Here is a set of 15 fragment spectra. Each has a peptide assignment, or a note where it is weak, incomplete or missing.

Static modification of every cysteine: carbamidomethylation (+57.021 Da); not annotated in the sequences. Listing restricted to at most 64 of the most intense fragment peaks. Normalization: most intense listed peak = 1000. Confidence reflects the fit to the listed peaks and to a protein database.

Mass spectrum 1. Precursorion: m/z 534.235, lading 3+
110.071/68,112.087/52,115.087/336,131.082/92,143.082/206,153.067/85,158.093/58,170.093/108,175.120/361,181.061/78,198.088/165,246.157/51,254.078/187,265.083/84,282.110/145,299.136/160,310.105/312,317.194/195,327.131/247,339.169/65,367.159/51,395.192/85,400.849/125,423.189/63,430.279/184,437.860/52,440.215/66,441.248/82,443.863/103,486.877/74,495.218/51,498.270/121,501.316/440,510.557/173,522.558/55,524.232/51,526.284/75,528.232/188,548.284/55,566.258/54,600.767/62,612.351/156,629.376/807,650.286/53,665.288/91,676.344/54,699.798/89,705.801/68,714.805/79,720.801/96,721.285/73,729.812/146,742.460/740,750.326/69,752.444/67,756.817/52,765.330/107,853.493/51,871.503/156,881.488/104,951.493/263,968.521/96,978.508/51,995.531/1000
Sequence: AAEESASQIQSSAQR plus a calcium ion in place of two protons (+37.947 Da), site not determined, uncertain, 40% or other, uncertain, 60%
Annotation:
  112.087 Imm-R-NH3
  115.087 a2
  143.082 b2
  158.093 y1-NH3
  175.120 y1
  443.863 y12^3+
  486.877 y13^3+
  510.557 y14^3+
  528.232 precursor-H2O^3+
  548.284 y5
  665.288 y12^2+
  676.344 y6
  720.801 y13-H2O^2+
  729.812 y13^2+
  756.817 y14-NH3^2+
  765.330 y14^2+

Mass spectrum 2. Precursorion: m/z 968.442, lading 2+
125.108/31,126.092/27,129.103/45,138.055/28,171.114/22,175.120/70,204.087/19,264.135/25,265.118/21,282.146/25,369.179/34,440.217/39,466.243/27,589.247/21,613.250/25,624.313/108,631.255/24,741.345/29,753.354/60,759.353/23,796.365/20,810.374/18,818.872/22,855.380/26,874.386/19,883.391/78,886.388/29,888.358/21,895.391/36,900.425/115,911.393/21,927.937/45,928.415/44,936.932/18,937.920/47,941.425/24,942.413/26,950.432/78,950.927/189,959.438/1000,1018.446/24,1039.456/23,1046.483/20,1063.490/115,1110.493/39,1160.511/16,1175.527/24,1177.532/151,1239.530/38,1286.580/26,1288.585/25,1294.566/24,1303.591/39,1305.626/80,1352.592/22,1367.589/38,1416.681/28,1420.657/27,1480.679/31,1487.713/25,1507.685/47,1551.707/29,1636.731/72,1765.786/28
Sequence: [+42.0106]-KEESDKNYFEGTGYAR, probable, 90%
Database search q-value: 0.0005
Protein match: Laminin subunit alpha-3 (LAMA3, Q16787)
Order taken from the database: G11-T12, G13-A15
Annotation:
  171.114 b1
  175.120 y1
  282.146 b2-H2O
  466.243 y4
  613.250 b5-H2O
  624.313 y6
  631.255 b5
  741.345 b6-H2O
  753.354 y7
  759.353 b6
  818.872 y14^2+
  855.380 b7-H2O
  874.386 y15-H2O^2+
  883.391 y15^2+
  900.425 y8
  959.438 precursor-H2O^2+
  1018.446 b8-H2O
  1063.490 y9
  1160.511 y10-NH3
  1177.532 y10
  1294.566 b10-H2O
  1305.626 y11
  1420.657 y12
  1507.685 y13
  1636.731 y14
  1765.786 y15

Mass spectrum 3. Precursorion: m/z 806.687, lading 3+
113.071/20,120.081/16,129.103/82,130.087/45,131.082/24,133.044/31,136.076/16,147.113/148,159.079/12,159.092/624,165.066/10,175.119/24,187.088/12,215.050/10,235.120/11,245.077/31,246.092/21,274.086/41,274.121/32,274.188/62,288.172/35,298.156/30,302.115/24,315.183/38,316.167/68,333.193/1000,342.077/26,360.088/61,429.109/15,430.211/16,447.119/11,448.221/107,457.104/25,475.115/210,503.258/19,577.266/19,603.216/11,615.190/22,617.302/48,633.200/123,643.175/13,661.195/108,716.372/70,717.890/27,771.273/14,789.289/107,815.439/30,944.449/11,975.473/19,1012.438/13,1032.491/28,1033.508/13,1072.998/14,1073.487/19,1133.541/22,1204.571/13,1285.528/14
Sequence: [+42.0106]-ACPCPHTNSFATGCVVNGGDVR, uncertain, 40% or other, uncertain, 60%
Annotation:
  120.081 Imm-F
  133.044 Imm-C(cam)
  175.119 y1
  246.092 a2
  274.086 b2
  274.188 y2
  503.258 y5
  617.302 y6
  716.372 y7
  815.439 y8
  944.449 y18^2+
  975.473 y9
  1032.491 y10
  1133.541 y11
  1204.571 y12

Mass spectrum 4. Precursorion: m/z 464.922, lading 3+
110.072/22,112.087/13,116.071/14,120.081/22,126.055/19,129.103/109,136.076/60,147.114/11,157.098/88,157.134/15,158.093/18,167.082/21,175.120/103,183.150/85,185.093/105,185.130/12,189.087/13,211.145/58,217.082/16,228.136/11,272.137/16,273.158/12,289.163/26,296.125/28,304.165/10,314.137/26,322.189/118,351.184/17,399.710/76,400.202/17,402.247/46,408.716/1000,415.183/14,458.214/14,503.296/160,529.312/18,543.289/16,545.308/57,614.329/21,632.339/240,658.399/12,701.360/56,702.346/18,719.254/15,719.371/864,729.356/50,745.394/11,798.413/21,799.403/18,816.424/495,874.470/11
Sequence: YKLNSELP[+15.9949]KER, uncertain, 40% or other, uncertain, 60%
Annotation:
  112.087 Imm-R-NH3
  136.076 Imm-Y
  158.093 y1-NH3
  175.120 y1
  273.158 y4^2+
  304.165 y2
  545.308 y4
  658.399 y5
  874.470 y7

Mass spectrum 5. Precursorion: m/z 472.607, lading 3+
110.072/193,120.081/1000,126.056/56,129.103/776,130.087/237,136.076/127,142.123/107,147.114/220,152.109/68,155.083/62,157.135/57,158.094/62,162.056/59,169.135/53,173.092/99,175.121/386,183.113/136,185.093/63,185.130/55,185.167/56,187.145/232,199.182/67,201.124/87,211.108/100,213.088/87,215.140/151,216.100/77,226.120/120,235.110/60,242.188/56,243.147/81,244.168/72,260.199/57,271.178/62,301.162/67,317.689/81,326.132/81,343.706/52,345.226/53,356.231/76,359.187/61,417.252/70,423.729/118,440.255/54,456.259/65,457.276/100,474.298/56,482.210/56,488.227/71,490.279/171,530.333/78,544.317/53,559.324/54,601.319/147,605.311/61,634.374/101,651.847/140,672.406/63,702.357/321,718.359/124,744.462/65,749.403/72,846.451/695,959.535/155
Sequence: LTNKLPDLW[+31.9898]RK, probable, 85% or other, outside chance, 15%
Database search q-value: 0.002
Protein match: Laminin subunit alpha-3 (LAMA3, Q16787)
Order taken from the database: L1-T2, L8-R10
Annotation:
  129.103 y1-H2O
  130.087 y1-NH3
  147.114 y1
  187.145 a2
  215.140 b2
  317.689 y4^2+
  356.231 internal NKL
  423.729 y6^2+
  440.255 b4-NH3
  457.276 b4
  544.317 y8^2+
  634.374 y4
  749.403 y5
  846.451 y6
  959.535 y7

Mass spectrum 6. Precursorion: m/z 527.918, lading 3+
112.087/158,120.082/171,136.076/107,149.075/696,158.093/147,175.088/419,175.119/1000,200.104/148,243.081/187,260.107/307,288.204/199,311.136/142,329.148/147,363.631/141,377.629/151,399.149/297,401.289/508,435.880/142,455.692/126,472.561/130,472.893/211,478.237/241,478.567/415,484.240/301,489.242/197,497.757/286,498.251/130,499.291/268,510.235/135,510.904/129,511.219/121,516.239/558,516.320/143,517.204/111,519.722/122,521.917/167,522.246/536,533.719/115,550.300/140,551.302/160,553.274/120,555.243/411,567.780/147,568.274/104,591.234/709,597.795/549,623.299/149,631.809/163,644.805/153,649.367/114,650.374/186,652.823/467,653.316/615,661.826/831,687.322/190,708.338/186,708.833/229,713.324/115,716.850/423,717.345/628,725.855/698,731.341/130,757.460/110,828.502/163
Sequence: MQQAEQALQDILR and a calcium ion in place of two protons (+37.947 Da), position not fixed by the fragments, probable, 90%
Protein match: Laminin subunit gamma-2 (LAMC2, Q13753)
Annotation:
  112.087 Imm-R-NH3
  158.093 y1-NH3
  175.119 y1
  200.104 internal QA
  243.081 b2-NH3
  260.107 b2
  288.204 y2
  401.289 y3
  484.240 y12^3+
  499.291 y4-NH3
  516.320 y4
  521.917 precursor-H2O^3+
  522.246 precursor-NH3^3+
  553.274 y9-H2O^2+
  597.795 y10^2+
  652.823 y11-H2O^2+
  653.316 y11-NH3^2+
  661.826 y11^2+
  716.850 y12-H2O^2+
  717.345 y12-NH3^2+
  725.855 y12^2+
  757.460 y6
  828.502 y7

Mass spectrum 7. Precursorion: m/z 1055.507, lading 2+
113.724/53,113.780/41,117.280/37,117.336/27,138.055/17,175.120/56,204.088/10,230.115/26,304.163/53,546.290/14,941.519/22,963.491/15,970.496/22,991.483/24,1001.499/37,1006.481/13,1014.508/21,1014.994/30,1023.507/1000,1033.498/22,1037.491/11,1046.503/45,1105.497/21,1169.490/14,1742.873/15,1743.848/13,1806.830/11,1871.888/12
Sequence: TQINSQLRPM[+31.9898]M[+15.9949]SELEER, outside chance, 35% or other, favoured, 65%
Annotation:
  175.120 y1
  230.115 b2
  304.163 y2
  546.290 y4
  941.519 b8
  1023.507 precursor-CH4SO^2+
  1046.503 precursor-H2O^2+
  1169.490 y9
  1806.830 b15
  1871.888 b16-CH4SO

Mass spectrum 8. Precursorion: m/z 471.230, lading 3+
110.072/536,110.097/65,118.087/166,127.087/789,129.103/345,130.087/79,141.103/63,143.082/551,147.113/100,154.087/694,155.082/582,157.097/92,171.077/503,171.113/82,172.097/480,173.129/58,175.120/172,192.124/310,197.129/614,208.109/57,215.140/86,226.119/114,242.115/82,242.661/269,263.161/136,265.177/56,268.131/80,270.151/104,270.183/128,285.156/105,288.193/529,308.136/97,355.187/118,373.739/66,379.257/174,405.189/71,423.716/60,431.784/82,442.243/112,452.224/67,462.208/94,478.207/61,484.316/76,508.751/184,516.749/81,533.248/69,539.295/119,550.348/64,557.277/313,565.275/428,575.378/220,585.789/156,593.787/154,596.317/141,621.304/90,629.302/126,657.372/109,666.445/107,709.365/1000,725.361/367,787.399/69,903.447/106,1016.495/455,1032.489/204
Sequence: GPAGP[+15.9949]P[+15.9949]GHP[+15.9949]GPP[+15.9949]GPR, uncertain, 60% or GP[+15.9949]AGPP[+15.9949]GHP[+15.9949]GPP[+15.9949]GPR, outside chance, 5% or other, outside chance, 35%
The peaks do not settle the modification site.
Annotation for the first candidate:
  110.072 Imm-H
  127.087 a2
  143.082 internal GP[+15.9949]-CO
  155.082 b2
  171.077 internal GP[+15.9949]
  175.120 y1
  208.109 b3-H2O
  226.119 b3
  242.115 internal AGP[+15.9949]
  268.131 internal P[+15.9949]GP
  270.151 y5^2+
  308.136 internal P[+15.9949]GH
  355.187 y7^2+
  405.189 internal HP[+15.9949]GP
  423.716 y8^2+
  442.243 y4
  452.224 y9^2+
  478.207 internal P[+15.9949]GHP[+15.9949]G
  508.751 y10^2+
  533.248 b12-H2O^2+
  539.295 y5
  565.275 y11^2+
  593.787 y12^2+
  596.317 y6
  629.302 y13^2+
  709.365 y7
  903.447 y9
  1016.495 y10

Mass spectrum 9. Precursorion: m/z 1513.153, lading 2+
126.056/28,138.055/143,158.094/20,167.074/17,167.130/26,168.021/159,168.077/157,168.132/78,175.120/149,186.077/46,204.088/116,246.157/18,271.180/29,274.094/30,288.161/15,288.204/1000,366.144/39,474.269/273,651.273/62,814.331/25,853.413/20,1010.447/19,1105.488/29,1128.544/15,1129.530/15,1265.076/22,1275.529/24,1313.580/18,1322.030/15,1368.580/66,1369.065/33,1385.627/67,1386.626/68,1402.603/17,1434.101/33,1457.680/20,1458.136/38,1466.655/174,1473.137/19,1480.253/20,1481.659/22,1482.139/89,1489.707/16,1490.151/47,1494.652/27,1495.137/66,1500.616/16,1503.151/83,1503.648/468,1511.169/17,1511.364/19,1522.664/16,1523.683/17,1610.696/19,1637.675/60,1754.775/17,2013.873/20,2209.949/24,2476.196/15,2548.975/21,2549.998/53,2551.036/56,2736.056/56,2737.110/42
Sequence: GYCNRYPVCVACHPCFQ[+0.9840]TYDADLR with an M+2 precursor, probable, 85% or other, outside chance, 15%
Protein match: Laminin subunit beta-3 (LAMB3, Q13751)
Order taken from the database: G1-N4, P7-V8, C9-C12, P14-C15, F16-Q17, T18-D20, A21-D22
Annotation:
  158.094 y1-NH3
  175.120 y1
  271.180 y2-NH3
  288.204 y2
  474.269 y4
  651.273 b5
  814.331 b6
  853.413 y7
  1010.447 b8
  1105.488 y18^2+
  1129.530 y9
  1265.076 y20^2+
  1275.529 b20^2+
  1313.580 y21-NH3^2+
  1368.580 y11-H2O
  1386.626 y11
  1500.616 b12
  1503.151 precursor-H2O^2+
  1503.648 precursor-NH3^2+
  1523.683 y12
  1637.675 b13
  2209.949 y18
  2549.998 b20
  2736.056 b22

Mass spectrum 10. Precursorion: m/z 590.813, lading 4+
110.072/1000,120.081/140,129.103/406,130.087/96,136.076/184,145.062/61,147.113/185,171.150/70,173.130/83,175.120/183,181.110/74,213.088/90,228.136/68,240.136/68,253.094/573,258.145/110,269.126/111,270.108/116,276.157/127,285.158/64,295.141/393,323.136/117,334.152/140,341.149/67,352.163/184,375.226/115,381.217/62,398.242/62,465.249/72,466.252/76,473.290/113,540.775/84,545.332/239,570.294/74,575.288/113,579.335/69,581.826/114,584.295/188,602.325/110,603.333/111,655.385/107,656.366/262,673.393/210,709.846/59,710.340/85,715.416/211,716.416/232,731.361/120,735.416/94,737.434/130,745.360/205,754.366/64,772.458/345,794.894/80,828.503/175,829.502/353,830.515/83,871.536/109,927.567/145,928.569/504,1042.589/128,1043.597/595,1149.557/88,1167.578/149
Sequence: KALHEGVGSGSGSPD[-18.0106]GAVVQGLVEK, favoured, 75% or KALHEGVGSGSGS[-18.0106]PDGAVVQGLVEK, outside chance, 5% or other, outside chance, 20%
The peaks do not settle the modification site.
Annotation for the first candidate:
  110.072 Imm-H
  129.103 y1-H2O
  130.087 y1-NH3
  147.113 y1
  228.136 internal GAV
  258.145 y2-H2O
  276.157 y2
  285.158 internal VQG
  323.136 internal PD[-18.0106]GA
  375.226 y3
  398.242 internal AVVQ
  540.775 b12^2+
  545.332 y5
  575.288 b13-H2O^2+
  579.335 b5
  584.295 b13^2+
  655.385 y6-H2O
  656.366 y6-NH3
  673.393 y6
  709.846 b16^2+
  735.416 b7
  745.360 b17^2+
  772.458 y7
  794.894 b18^2+
  871.536 y8
  1149.557 b13-H2O
  1167.578 b13

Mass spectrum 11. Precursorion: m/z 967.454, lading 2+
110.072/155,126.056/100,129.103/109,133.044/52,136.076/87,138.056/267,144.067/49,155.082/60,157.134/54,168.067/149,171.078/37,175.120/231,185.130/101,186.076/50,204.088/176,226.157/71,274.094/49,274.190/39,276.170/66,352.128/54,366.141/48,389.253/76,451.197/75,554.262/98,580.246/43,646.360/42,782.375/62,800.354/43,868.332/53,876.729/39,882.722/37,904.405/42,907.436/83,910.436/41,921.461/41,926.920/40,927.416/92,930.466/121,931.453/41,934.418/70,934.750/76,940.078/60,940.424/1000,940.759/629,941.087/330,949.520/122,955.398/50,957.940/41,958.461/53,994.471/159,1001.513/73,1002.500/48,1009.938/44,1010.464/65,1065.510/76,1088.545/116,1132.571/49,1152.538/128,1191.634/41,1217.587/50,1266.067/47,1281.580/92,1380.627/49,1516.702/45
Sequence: LAESH[+15.9949]VESASNM[+15.9949]EQLTR, favoured, 70% or other, outside chance, 30%
Annotation:
  110.072 Imm-H
  157.134 a2
  175.120 y1
  185.130 b2
  276.170 y2
  389.253 y3
  554.262 b5
  646.360 y5
  782.375 b7
  907.436 y7
  930.466 y8-CH4SO
  958.461 precursor-H2O^2+
  994.471 y8
  1001.513 y9-CH4SO
  1065.510 y9
  1088.545 y10-CH4SO
  1152.538 y10
  1217.587 y11-CH4SO
  1281.580 y11
  1516.702 y13-NH3

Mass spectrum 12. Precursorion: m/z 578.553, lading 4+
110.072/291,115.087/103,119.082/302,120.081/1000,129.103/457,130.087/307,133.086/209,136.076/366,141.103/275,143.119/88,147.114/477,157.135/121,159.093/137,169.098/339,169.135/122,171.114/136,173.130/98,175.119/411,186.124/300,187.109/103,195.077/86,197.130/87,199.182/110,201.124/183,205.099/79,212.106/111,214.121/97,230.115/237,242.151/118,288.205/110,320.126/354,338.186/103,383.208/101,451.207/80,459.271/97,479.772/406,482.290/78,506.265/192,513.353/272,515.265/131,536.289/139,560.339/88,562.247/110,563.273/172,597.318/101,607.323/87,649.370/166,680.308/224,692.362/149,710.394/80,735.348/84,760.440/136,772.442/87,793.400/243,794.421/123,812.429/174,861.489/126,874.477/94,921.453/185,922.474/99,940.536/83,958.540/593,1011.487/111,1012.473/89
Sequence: TQANHGALQFGDIPTSH[+15.9949]LLFK, outside chance, 35% or other, favoured, 65%
Annotation:
  110.072 Imm-H
  120.081 Imm-F
  129.103 y1-H2O
  130.087 y1-NH3
  147.114 y1
  212.106 b2-H2O
  230.115 b2
  242.151 internal GAL
  320.126 internal FGD
  451.207 internal QANH
  479.772 y8^2+
  563.273 b11^2+
  680.308 b7
  760.440 y6
  793.400 b8
  861.489 y7
  921.453 b9
  940.536 y8-H2O
  958.540 y8

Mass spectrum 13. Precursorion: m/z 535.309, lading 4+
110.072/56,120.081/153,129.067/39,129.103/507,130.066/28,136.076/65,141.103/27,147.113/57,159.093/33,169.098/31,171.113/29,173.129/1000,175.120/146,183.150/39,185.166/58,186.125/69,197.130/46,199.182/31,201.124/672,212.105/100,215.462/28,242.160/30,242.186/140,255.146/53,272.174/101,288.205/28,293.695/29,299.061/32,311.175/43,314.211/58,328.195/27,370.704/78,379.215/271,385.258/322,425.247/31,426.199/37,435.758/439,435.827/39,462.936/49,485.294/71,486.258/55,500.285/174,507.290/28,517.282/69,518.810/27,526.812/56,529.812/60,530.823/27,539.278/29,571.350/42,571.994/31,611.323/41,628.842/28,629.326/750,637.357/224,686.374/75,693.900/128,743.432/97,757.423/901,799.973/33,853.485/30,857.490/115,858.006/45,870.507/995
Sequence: LPNVDLVLSQTKQDIARAR with an M+1 precursor, probable, 85% or other, outside chance, 15%
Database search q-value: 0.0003
Protein match: Laminin subunit beta-3 (LAMB3, Q13751)
Order taken from the database: L1-V4, S9-Q10, T11-D14, I15-A18
Annotation:
  175.120 y1
  183.150 a2
  293.695 y5^2+
  462.936 y12^3+
  529.812 y9^2+
  571.994 y15^3+
  628.842 y11-NH3^2+
  637.357 y11^2+
  693.900 y12^2+
  743.432 y13^2+
  799.973 y14^2+
  857.490 y15^2+

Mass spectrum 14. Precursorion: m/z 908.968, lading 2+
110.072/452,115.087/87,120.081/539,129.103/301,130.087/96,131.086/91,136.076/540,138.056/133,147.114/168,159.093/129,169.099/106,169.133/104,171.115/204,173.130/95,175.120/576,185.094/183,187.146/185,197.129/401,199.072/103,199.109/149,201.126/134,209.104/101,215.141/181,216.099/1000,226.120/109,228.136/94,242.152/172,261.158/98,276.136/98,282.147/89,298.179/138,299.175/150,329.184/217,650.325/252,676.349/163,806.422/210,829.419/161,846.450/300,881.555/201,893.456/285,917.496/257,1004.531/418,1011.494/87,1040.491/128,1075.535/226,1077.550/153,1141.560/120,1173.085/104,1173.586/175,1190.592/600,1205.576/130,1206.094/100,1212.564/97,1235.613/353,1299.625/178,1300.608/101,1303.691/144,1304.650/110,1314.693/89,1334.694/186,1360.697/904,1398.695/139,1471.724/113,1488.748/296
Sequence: SQLQGLS[+27.9949]ASAGLLEQMR, probable, 85% or other, outside chance, 15%
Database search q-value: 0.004
Protein match: Laminin subunit alpha-3 (LAMA3, Q16787)
Order taken from the database: S1-Q2, S7-A8, G11-L12, L13-M16
Annotation:
  175.120 y1
  199.072 b2-NH3
  216.099 b2
  242.152 internal AGL
  299.175 internal LQG
  329.184 b3
  676.349 y5
  829.419 y7-NH3
  846.450 y7
  917.496 y8
  1004.531 y9
  1011.494 b11-NH3
  1190.592 y11
  1303.691 y12
  1360.697 y13
  1471.724 y14-NH3
  1488.748 y14

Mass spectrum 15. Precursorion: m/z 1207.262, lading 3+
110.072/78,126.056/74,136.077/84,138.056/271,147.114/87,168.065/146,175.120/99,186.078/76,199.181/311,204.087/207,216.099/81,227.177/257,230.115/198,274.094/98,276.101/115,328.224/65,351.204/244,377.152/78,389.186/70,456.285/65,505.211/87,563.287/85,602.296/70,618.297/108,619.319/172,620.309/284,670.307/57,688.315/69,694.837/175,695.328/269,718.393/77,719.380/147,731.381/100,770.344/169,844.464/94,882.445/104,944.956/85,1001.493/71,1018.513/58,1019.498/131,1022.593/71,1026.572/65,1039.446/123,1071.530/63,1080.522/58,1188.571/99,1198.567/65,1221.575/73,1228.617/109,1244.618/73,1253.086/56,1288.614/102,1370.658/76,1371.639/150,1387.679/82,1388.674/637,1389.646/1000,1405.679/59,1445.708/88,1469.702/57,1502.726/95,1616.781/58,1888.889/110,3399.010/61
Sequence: LITQM[+15.9949]QLSLAESEASLGNTNIPASDHYVGPN[+0.9840]GFK, secure, 98%
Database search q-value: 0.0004
Protein match: Laminin subunit gamma-2 (LAMC2, Q13753)
Order taken from the database: M5-Q6, S8-L9, S12-E13, A14-S15, G17-T19, P22-A23, S24-D25, P30-N31, G32-F33
Annotation:
  110.072 Imm-H
  136.077 Imm-Y
  147.114 y1
  199.181 a2
  216.099 internal NT
  227.177 b2
  230.115 internal TQ
  276.101 internal QM[+15.9949]
  328.224 b3
  351.204 y3
  377.152 internal TQM[+15.9949]
  389.186 internal M[+15.9949]QL
  456.285 b4
  505.211 internal TQM[+15.9949]Q
  563.287 y5
  620.309 y6
  695.328 y13^2+
  719.380 y7
  731.381 b6
  844.464 b7
  882.445 y8
  944.956 y18^2+
  1001.493 y19^2+
  1019.498 y9
  1026.572 b9-H2O
  1071.530 y21-H2O^2+
  1080.522 y21^2+
  1188.571 y23^2+
  1221.575 y11
  1253.086 y24^2+
  1288.614 y25^2+
  1371.639 y13-H2O
  1388.674 y27^2+
  1389.646 y13
  1502.726 y14
  1616.781 y15
  1888.889 y18

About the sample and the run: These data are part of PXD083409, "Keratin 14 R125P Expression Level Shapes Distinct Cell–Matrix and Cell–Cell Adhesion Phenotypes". The sample is from Homo sapiens. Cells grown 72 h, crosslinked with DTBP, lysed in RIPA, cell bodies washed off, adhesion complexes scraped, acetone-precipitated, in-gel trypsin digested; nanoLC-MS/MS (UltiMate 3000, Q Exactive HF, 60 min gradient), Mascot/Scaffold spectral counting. For digestion, trypsin was used. Spectrometer: Q Exactive HF.